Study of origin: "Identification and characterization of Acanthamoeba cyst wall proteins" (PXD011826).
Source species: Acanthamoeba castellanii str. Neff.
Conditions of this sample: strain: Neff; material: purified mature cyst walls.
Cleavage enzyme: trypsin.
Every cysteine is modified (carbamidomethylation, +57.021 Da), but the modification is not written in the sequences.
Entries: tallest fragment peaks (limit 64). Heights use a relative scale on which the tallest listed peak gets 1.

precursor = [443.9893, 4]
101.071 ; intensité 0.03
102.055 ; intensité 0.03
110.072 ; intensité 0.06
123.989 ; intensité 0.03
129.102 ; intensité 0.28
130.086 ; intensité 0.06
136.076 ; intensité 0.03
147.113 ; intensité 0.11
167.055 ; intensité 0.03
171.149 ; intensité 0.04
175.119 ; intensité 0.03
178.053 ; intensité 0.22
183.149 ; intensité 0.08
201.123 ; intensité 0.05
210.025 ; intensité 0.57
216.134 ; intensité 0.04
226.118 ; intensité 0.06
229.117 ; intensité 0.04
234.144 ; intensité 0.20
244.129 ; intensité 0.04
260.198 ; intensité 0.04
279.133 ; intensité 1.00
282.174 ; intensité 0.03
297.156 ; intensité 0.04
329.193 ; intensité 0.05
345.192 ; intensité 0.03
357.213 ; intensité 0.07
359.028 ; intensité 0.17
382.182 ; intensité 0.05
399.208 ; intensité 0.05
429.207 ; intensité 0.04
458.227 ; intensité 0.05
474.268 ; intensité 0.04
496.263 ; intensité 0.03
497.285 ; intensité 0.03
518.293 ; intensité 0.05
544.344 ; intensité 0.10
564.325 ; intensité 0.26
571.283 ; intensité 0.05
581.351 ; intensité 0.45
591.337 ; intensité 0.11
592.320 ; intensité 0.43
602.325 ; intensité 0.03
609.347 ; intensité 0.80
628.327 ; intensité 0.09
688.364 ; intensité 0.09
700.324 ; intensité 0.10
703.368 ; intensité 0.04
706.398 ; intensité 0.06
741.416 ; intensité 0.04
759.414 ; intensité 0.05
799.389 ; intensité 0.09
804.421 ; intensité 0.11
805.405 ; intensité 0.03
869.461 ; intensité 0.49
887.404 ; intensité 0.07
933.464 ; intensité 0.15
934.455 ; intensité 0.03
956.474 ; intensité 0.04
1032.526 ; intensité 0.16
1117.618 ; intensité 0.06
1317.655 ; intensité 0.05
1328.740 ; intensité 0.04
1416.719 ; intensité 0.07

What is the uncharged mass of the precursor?
(m/z − 1.00728) × 4 = 1771.928 Da.

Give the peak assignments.
imm(E) 102.055, y1-H2O 129.102, y1-NH3 130.086, y1 147.113, a2 201.123, y2-H2O 216.134, b2 229.117, y2 234.144, b3 357.213, y8-H2O^2 458.227, y5 602.325, b6 628.327, y6 703.368, b7 741.416, y7 804.421, b15-NH3^2 805.405, y8 933.464, y9 1032.526, y12 1317.655, y13 1416.719

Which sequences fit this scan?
{"IDKVDGIVETTRPDSK": "99%"}